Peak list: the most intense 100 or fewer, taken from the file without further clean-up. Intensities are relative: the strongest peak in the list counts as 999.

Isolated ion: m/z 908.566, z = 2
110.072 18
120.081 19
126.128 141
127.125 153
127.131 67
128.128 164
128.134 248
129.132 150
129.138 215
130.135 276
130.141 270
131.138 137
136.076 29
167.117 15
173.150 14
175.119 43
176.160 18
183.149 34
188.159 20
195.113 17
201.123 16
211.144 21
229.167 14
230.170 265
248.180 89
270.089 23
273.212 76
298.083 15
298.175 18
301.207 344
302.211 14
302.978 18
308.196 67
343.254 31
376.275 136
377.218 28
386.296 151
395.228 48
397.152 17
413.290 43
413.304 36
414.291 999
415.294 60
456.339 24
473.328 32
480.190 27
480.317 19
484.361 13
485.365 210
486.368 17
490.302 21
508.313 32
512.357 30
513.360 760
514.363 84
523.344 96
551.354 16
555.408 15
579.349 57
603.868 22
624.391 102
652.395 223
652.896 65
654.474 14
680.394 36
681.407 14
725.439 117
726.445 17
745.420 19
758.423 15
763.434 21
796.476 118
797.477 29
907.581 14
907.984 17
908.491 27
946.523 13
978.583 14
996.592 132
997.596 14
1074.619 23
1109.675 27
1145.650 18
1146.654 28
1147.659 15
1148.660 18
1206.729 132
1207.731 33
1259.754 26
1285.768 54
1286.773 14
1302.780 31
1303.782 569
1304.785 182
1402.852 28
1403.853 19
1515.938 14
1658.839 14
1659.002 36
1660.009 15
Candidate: [TMT6plex]-ALVPPISLATTFK[TMT6plex]
Confidence in the match: very high
Modified residues: a TMT 6/10/11-plex tag on the N-terminus and a TMT 6/10/11-plex tag on K13
Molecular formula: C81[13C]8H148N16[15N]2O21
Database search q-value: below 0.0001
Precursor neutral mass: 1815.117 Da
Order not fixed by the main ion series: S7-L8
Interpreted peaks:
- b2, 414.291
- b3, 513.360
- y10, 1303.782
- b1, 301.207
- tag reporter, 130.135
- tag reporter, 130.141
- intact tag, 230.170
- tag reporter, 128.134
- y10 2+, 652.395
- tag reporter, 129.138
- a3, 485.365
- y10 isotope, 1304.785
- tag reporter, 128.128
- tag reporter, 127.125
- a2, 386.296
- tag reporter, 129.132
- tag reporter, 126.128
- tag reporter, 131.138
- y1, 376.275
- y7, 996.592
- y9, 1206.729
- y5, 796.476
- y4, 725.439
- y3, 624.391
- y2, 523.344
- b3 isotope, 514.363
- a1, 273.212
- int PPI, 308.196
- tag reporter, 127.131
- y10 2+ isotope, 652.896
- b2 isotope, 415.294
- int PPISLA, 579.349
- y10-H2O, 1285.768
- int PPIS, 395.228
- int PI-CO, 183.149
- y9 isotope, 1207.731
- int PPISL, 508.313
- y5 isotope, 797.477
- y11, 1402.852
- y8, 1109.675
- y9 2+, 603.868
- int PI, 211.144
- y11 isotope, 1403.853
- Imm-F, 120.081
- int PIS, 298.175
- y4 isotope, 726.445
- int PP, 195.113
- a3 isotope, 486.368
- int IS, 201.123
- int PP-CO, 167.117
- y7-H2O, 978.583
- y7 isotope, 997.596
- y10-H2O isotope, 1286.773
- y12, 1515.938
- b1 isotope, 302.211

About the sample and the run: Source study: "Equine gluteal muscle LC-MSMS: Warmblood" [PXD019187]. Taxonomy: Equus caballus. Experimental condition: strain: Warmblood; material: gluteus medius muscle; mixed groups: myofibrillar myopathy and control horses in one TMT10 set; extract: RIPA buffer protein extract, tryptic peptides. Digestion: trypsin. MS instrument: Q Exactive HF.